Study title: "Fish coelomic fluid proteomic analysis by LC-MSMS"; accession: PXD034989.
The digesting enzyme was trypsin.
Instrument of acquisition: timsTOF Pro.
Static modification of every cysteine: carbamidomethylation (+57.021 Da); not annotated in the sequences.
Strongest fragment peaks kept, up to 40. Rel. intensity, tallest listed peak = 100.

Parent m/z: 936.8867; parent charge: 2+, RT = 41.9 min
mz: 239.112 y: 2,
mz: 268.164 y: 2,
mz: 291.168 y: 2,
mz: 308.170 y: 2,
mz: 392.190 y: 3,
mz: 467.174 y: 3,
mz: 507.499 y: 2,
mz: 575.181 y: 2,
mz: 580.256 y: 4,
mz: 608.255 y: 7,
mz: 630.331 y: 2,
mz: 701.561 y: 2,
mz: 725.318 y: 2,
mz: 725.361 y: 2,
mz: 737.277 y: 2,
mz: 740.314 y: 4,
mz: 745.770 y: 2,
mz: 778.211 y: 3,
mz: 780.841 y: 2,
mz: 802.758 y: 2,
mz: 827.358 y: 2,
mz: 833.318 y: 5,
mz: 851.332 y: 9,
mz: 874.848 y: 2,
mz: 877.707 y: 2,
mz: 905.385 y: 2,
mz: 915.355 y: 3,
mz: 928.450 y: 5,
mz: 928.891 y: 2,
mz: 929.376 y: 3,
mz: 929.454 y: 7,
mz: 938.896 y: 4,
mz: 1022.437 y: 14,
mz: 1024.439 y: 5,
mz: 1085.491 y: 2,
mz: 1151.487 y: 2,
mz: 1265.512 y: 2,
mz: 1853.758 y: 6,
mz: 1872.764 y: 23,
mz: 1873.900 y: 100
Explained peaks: y8 (1022.437), y10 +DQ (1265.512), b5 (608.255), b7 +DQ (851.332), b7-H2O (833.318), precursor (1872.764)
Matches:
1. TDDYLDQPCM[+15.9949]ESINR: weak, 60%
2. something else: weak, 40%
Precursor neutral mass: 1871.759 Da